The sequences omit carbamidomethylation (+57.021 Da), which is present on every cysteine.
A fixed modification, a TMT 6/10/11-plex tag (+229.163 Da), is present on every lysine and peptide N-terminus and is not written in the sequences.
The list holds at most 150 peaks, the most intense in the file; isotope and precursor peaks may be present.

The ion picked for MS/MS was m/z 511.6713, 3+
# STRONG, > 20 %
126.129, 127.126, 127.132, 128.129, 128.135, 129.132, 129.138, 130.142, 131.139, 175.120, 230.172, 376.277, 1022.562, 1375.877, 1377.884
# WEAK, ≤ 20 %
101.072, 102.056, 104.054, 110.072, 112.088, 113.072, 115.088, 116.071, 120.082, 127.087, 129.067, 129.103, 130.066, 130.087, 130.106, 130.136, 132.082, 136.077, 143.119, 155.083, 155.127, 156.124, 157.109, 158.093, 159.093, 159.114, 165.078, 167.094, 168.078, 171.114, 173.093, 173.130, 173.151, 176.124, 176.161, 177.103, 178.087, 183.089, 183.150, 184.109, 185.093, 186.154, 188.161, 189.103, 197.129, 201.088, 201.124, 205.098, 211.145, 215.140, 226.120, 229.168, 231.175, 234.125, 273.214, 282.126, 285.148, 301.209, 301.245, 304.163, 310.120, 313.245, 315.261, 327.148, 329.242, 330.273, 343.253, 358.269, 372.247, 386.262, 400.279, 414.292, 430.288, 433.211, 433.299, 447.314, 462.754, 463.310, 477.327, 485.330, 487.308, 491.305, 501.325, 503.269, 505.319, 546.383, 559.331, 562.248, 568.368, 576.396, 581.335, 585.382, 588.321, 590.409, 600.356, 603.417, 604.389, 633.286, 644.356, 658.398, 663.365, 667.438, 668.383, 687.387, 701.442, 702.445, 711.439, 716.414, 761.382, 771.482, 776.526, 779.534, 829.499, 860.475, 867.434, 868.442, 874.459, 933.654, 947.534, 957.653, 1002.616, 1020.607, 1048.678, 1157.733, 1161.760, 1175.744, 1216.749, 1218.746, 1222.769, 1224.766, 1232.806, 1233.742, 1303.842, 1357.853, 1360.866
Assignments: 376.277 y1 +K, 933.654 y4 +SIK, 1048.678 y5 +D, 1161.760 y6 +L, 1232.806 y7 +A, 301.209 b1 +A, 372.247 b2 +A, 485.330 b3 +L, 600.356 b4 +D, 687.387 b5 +S, 1157.733 b7 +IK, 358.269 y1-18, 273.214 a1, 230.172 whole tag, 126.129 tag reporter, 127.126 tag reporter, 127.132 tag reporter, 128.129 tag reporter, 128.135 tag reporter, 129.132 tag reporter, 129.138 tag reporter, 130.136 tag reporter, 130.142 tag reporter, 131.139 tag reporter, 231.175 whole tag isotope
Hits: {"AALDSIKK": "75%"}
Observed mass: 1531.992 Da

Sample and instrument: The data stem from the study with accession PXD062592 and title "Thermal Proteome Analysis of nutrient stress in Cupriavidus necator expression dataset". Taxon: Cupriavidus necator H16. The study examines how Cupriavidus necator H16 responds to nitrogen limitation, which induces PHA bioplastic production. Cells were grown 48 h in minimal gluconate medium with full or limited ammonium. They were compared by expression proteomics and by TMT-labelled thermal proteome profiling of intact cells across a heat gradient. Sample conditions: strain: H16; material: cells. Peptides were generated by digestion with trypsin. Instrument used: Q Exactive. Processing: isotope clusters collapsed and converted to charge 1; other peaks left as measured.